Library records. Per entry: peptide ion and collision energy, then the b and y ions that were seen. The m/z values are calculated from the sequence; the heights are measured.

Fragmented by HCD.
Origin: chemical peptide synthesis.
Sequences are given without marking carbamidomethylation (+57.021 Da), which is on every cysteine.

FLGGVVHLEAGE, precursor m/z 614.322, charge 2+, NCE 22
967.484|1.00 "y_10"
261.160|0.53 "b_2"
205.082|0.18 "y_2"
952.525|0.15 "b_9"
148.060|0.14 "y_1"
754.373|0.14 "y_7"
1023.562|0.14 "b_10"
276.119|0.13 "y_3"
1080.584|0.13 "b_11"
540.788|0.12 "y_11²⁺"
655.305|0.08 "y_6"
512.285|0.07 "b_10²⁺"
910.463|0.07 "y_9"
318.181|0.06 "b_3"
474.271|0.06 "b_5"
484.246|0.05 "y_10²⁺"
823.482|0.03 "b_8"
853.441|0.03 "y_8"
375.203|0.02 "b_4"
405.162|0.02 "y_4"
476.766|0.02 "b_9²⁺"
518.246|0.02 "y_5"
573.340|0.02 "b_6"
710.398|0.02 "b_7"

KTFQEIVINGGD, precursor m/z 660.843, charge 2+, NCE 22
959.556|1.00 "b_8"
846.472|0.96 "b_7"
747.404|0.55 "b_6"
362.131|0.53 "y_4"
1073.599|0.42 "b_9"
475.215|0.35 "y_5"
574.283|0.31 "y_6"
565.814|0.28 "b_10²⁺"
248.088|0.26 "y_3"
134.045|0.14 "y_1"
594.325|0.10 "b_11²⁺"
634.320|0.09 "b_5"
191.066|0.08 "y_2"
1130.620|0.08 "b_10"
480.282|0.06 "b_8²⁺"
537.303|0.06 "b_9²⁺"
687.367|0.06 "y_7"
423.740|0.05 "b_7²⁺"
505.277|0.04 "b_4"
816.410|0.04 "y_8"
1091.537|0.03 "y_10"
374.205|0.02 "b_6²⁺"
377.218|0.01 "b_3"

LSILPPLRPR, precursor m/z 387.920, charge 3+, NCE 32
368.235|1.00 "y_6²⁺"
735.462|0.29 "y_6"
201.123|0.25 "b_2"
524.835|0.21 "y_9²⁺"
424.777|0.20 "y_7²⁺"
638.410|0.20 "y_5"
319.708|0.15 "y_5²⁺"
481.319|0.05 "y_8²⁺"
175.119|0.04 "y_1"
272.172|0.04 "y_2"
314.207|0.02 "b_3"
541.357|0.02 "y_4"
848.547|0.02 "y_7"

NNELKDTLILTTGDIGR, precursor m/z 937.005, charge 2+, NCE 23
928.473|1.00 "b_8"
832.452|0.84 "y_8"
1274.695|0.54 "y_12"
719.368|0.53 "y_7"
945.536|0.49 "y_9"
1041.557|0.49 "b_9"
1154.642|0.36 "b_10"
879.983|0.31 "y_16²⁺"
599.315|0.29 "b_5"
618.321|0.25 "y_6"
1159.668|0.25 "y_11"
517.273|0.18 "y_5"
714.342|0.17 "b_6"
1058.620|0.17 "y_10"
345.224|0.16 "y_3"
1255.689|0.16 "b_11"
1356.737|0.09 "b_12"
232.140|0.07 "y_2"
175.119|0.06 "y_1"

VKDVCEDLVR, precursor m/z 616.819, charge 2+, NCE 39
1005.467|1.00 "y_8"
175.119|0.57 "y_1"
890.440|0.50 "y_7"
791.372|0.49 "y_6"
387.271|0.48 "y_3"
343.198|0.20 "b_3"
502.298|0.16 "y_4"
631.341|0.14 "y_5"
228.171|0.12 "b_2"
567.285|0.12 "y_9²⁺"
274.187|0.07 "y_2"
1133.562|0.05 "y_9"

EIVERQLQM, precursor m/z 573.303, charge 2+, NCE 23
903.472|1.00 "y_7"
498.777|0.78 "b_8²⁺"
868.489|0.78 "b_7"
243.134|0.64 "b_2"
278.117|0.64 "y_2"
150.058|0.56 "y_1"
804.403|0.53 "y_6"
996.547|0.31 "b_8"
452.239|0.28 "y_7²⁺"
675.361|0.25 "y_5"
755.405|0.19 "b_6"
342.202|0.14 "b_3"
627.346|0.11 "b_5"
391.201|0.08 "y_3"
378.206|0.06 "b_6²⁺"
471.245|0.06 "b_4"
508.781|0.06 "y_8²⁺"
519.260|0.06 "y_4"

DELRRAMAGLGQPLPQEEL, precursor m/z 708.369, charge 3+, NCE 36
754.904|1.00 "b_14²⁺"
649.835|0.81 "b_12²⁺"
741.400|0.71 "b_6"
698.362|0.39 "b_13²⁺"
615.298|0.34 "y_5"
132.102|0.31 "y_1"
585.806|0.14 "b_11²⁺"
867.459|0.14 "b_16²⁺"
931.981|0.14 "b_17²⁺"
996.502|0.07 "b_18²⁺"
261.145|0.05 "y_2"
557.295|0.05 "b_10²⁺"
390.187|0.03 "y_3"
245.077|0.02 "b_2"
500.753|0.02 "b_9²⁺"
518.246|0.02 "y_4"
803.430|0.02 "b_15²⁺"
825.435|0.02 "y_7"
472.243|0.01 "b_8²⁺"
670.363|0.01 "b_5"

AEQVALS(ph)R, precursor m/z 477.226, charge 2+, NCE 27
329.146|1.00 "b_3"
201.087|0.90 "b_2"
526.238|0.63 "y_4"
625.307|0.51 "y_5"
342.117|0.15 "y_2"
175.119|0.09 "y_1"
377.186|0.08 "y_6²⁺"
455.201|0.08 "y_3"
263.623|0.07 "y_4²⁺"
499.251|0.07 "b_5"
753.365|0.07 "y_6"
441.708|0.02 "y_7²⁺"
882.408|0.02 "y_7"

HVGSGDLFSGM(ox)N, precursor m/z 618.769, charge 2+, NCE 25
813.389|1.00 "b_8"
957.442|0.58 "b_10"
900.421|0.52 "b_9"
424.150|0.50 "y_4"
666.321|0.41 "b_7"
133.061|0.40 "y_1"
1104.478|0.38 "b_11"
280.096|0.30 "y_2"
337.118|0.29 "y_3"
571.218|0.20 "y_5"
552.743|0.16 "b_11²⁺"
237.135|0.08 "b_2"
407.198|0.08 "b_8²⁺"

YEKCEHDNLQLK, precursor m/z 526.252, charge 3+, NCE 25
642.822|1.00 "y_10²⁺"
707.343|0.38 "y_11²⁺"
293.113|0.25 "b_2"
578.774|0.25 "y_9²⁺"
659.280|0.25 "b_10²⁺"